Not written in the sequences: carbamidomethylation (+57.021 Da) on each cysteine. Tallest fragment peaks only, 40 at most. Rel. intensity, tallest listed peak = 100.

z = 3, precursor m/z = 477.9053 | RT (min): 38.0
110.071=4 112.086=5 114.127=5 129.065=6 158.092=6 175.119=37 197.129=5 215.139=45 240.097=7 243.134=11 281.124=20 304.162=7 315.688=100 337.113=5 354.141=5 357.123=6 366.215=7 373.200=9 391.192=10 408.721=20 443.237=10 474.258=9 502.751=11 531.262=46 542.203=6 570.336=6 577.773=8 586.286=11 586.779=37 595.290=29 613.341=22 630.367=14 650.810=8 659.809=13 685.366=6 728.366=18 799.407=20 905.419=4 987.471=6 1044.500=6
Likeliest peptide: LEQGGMADGLRER
Reliability: secure
PTMs: none | Theoretical neutral mass: 1430.6936 Da | Precursor mass error: +0.3 ppm | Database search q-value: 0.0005 | From protein: U4/U6.U5 tri-snRNP-associated protein 1 (Sart1, Q9Z315) | Position in protein: 351-363 | Organism: Mus musculus | Precursor neutral mass: 1430.694 Da | Order not shown by the fragments: G5-M6, G9-R11
Fragment assignments:
175.119	y1+
304.162	y2+
630.367	y5+
315.688	y5++
373.200	y6++
408.721	y7++
502.751	y9++
531.262	y10++
595.290	y11++
659.809	y12++
243.134	b2+
158.092	y1-NH3+
443.237	y3-NH3+
613.341	y5-NH3+
728.366	y6-NH3+
799.407	y7-NH3+
987.471	y9-NH3+
586.286	y11-H2O++
586.779	y11-NH3++
650.810	y12-H2O++
215.139	a2+
112.086	imm R-NH3

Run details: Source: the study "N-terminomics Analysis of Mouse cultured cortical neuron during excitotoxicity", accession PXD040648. Sample origin: Mus musculus. Recorded for this sample: strain: C57BL/6; material: primary cortical neurons (embryonic, 7 days in vitro); medium: neurobasal medium with B27; extract: N-terminal peptide enrichment (TAILS); fraction: fraction 2. Proteolysis: trypsin. Peptides were fragmented with HCD and the spectra were recorded on LTQ Orbitrap.